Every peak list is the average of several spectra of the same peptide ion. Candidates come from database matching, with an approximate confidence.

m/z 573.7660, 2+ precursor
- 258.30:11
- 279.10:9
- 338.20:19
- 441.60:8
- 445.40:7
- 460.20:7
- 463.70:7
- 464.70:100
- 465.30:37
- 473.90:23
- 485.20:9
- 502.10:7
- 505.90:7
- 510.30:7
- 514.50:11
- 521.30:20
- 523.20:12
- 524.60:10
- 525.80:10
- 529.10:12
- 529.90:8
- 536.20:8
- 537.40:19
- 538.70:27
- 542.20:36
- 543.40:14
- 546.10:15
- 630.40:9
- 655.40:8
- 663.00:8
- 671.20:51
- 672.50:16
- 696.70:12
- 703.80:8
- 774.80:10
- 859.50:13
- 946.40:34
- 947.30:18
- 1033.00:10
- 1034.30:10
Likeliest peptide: ISSGMEGFYR [high]
Monoisotopic mass: 1145.5175 Da
Intensity explained: 46%
Backbone bonds with an ion: 6 of 9
Source protein: Aminopeptidase 1 (ape1, Q9USX1)
Position in protein: 116-125
Protein's organism: Schizosaccharomyces pombe
Matched peaks:
mz,ion
464.70,y8-H2O++
671.20,y5+
542.20,y4+
946.40,y8+
473.90,y8++
338.20,y2+
947.30,y8+ isotope
859.50,y7+
485.20,y3+

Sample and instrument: Species of origin: Schizosaccharomyces pombe. Acquired with CID fragmentation. Low-resolution MS/MS; allow 0.5 m/z on fragment masses.